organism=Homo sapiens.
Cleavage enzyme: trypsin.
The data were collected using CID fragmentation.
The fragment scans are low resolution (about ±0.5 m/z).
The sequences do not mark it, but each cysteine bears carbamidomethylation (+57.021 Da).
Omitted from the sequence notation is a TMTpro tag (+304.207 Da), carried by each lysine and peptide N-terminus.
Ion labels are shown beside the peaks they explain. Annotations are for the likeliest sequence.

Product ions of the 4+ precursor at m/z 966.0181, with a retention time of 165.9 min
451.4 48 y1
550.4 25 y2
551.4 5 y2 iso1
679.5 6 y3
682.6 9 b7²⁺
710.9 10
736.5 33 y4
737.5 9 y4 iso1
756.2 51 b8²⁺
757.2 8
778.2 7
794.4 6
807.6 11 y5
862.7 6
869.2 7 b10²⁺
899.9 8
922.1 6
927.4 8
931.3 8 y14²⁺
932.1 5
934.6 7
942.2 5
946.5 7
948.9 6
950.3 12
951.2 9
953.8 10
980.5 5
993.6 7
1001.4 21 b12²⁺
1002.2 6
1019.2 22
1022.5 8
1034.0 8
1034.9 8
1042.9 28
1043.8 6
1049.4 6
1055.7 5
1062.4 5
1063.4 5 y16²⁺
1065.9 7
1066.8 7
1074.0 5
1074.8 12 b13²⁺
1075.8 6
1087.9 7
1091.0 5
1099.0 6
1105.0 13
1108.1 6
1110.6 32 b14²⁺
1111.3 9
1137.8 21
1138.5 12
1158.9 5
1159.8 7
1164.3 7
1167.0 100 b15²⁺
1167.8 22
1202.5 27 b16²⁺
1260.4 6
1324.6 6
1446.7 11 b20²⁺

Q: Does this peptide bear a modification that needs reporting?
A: Modifications to report: none.

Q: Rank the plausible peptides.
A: {"VLEVAKDFPEYTFAIADEEDYAGEVK": 0.99}